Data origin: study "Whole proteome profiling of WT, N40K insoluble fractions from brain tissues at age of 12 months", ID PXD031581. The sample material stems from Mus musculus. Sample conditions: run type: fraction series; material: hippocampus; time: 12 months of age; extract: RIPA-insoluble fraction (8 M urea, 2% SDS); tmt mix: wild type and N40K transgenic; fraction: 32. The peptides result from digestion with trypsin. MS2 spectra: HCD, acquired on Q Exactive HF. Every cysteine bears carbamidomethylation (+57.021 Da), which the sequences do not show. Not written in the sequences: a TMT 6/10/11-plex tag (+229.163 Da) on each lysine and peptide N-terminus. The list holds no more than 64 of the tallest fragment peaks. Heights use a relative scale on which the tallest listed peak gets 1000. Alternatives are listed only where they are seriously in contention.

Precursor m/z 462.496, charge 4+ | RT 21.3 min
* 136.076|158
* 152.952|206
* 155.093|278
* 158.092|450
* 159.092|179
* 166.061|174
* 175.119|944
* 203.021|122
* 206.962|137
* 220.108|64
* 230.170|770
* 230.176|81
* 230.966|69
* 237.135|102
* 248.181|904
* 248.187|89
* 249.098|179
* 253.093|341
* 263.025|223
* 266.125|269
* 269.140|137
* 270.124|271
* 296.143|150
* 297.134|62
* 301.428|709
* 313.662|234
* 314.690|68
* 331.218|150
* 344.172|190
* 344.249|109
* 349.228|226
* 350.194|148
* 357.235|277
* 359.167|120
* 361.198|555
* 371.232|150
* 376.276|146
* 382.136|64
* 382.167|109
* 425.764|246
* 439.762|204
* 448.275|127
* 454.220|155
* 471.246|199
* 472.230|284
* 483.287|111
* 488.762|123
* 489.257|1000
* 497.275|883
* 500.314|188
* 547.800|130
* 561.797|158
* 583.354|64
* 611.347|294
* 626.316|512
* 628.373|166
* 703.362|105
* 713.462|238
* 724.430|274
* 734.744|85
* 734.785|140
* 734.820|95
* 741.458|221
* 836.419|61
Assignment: RNQLHDEVHQWR (prob. 0.99)
Monoisotopic mass: 1845.9550 Da
Explained intensity: 59%
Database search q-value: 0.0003
Organism: Mus musculus
Residues whose order the peaks leave open: R1-N2
Marked peaks:
  158.09 y1-NH3
  159.09 immonium W
  175.12 y1
  230.17 cleaved tag
  237.14 internal VH
  253.09 internal HD
  266.13 internal HQ
  313.66 y4++
  314.69 b3++
  344.17 y2-NH3
  361.20 y2
  371.23 b4++
  382.14 internal HDE
  439.76 b5++
  471.25 y3-H2O
  472.23 y3-NH3
  483.29 b2-NH3
  488.76 b6-NH3++
  489.26 y3
  497.28 b6++
  500.31 b2
  561.80 b7++
  611.35 b3-NH3
  626.32 y4
  628.37 b3
  713.46 a4
  724.43 b4-NH3
  741.46 b4
  836.42 y6-H2O